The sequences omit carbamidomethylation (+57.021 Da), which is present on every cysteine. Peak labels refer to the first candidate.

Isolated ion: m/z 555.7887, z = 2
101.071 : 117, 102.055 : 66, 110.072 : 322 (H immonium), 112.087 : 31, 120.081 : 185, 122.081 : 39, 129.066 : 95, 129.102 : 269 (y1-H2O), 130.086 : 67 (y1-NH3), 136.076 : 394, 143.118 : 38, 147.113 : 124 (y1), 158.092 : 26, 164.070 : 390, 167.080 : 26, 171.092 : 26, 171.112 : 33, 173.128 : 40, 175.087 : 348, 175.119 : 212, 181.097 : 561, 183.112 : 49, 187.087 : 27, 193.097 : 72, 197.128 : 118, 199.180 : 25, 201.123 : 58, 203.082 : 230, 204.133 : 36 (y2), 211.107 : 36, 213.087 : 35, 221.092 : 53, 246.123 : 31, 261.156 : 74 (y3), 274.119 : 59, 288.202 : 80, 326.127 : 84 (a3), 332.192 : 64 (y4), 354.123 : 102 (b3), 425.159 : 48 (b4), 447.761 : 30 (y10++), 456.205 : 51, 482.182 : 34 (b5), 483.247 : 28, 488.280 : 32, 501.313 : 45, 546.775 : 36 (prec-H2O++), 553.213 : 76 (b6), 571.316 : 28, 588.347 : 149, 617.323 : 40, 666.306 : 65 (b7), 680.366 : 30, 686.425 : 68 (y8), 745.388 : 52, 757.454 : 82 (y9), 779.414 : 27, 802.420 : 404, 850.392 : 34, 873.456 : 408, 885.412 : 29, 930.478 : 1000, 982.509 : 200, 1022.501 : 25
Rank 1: (+27.99)-MGHAGAIIAGGK (prob. 0.60)
Precursor neutral mass: 1109.563 Da

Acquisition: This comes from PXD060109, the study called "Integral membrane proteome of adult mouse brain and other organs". The sample is from Mus musculus. Conditions of this sample: genotype: wild type; material: heart; extract: integral membrane fraction (carbonate-extracted); time: adult. Protease for the digest: trypsin.